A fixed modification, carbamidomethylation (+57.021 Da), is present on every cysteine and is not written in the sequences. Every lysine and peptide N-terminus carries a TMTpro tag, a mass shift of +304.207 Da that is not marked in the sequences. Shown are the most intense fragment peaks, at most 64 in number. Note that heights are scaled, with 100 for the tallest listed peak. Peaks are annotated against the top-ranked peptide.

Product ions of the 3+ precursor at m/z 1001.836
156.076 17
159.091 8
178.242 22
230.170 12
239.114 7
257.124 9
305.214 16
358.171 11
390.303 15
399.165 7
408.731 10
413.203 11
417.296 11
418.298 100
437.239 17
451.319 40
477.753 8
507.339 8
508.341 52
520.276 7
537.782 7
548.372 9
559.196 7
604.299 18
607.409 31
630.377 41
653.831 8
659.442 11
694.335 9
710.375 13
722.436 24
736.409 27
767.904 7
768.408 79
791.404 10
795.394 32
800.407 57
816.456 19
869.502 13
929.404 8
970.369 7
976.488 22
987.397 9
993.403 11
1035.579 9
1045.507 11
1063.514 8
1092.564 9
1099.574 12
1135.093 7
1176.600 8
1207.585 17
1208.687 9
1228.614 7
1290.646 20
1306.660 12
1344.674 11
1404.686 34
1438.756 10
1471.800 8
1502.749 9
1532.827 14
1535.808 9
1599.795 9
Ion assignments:
y1 +K	451.319
y2 +G	508.341
y3 +V	607.409
y4 +D	722.436
y5 +F	869.502
y10	1502.749
y11 +P	1599.795
y11^2	800.407
b1 +I	418.298
b3 +PD	630.377
b4 +W	816.456
b5 +C	976.488
b6 +S	1063.514
b7 +L	1176.600
b8 +N	1290.646
b9 +N	1404.686
y7-64	1099.574
y8-64	1228.614
y10-64	1438.756
y11-64	1535.808
y11-64^2	768.408
y11-18^2	791.404
b6-18	1045.507
a1	390.303
internal-PDW	399.165
internal-PPLE	437.239
internal-PDWC	559.196
imm. W	159.091
cleaved tag	305.214
Proposed peptide: IPDWCSLNNPPLEM(+15.99)M(+15.99)FDVGK
ID confidence: firm
Other possibilities: none
Modifications: oxidation on M14 and oxidation on M15; Molecular formula: C121[13C]14H209N27[15N]4O39S3; Calculated mass: 3002.4837 Da; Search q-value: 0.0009; From protein: Actin-related protein 10 (ACTR10, Q9NZ32); Position in protein: 384-403; Species: Homo sapiens; Residues the ladder does not order: P2-D3, P11-M15

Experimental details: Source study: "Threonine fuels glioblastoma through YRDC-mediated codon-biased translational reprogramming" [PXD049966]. Taxon: Homo sapiens. Sample conditions: strain: GSC456; material: glioblastoma stem cells; health: glioblastoma; fraction: 04. Proteins were cut into peptides with trypsin. Tandem mass spectra were obtained on Orbitrap Fusion Lumos by means of HCD fragmentation.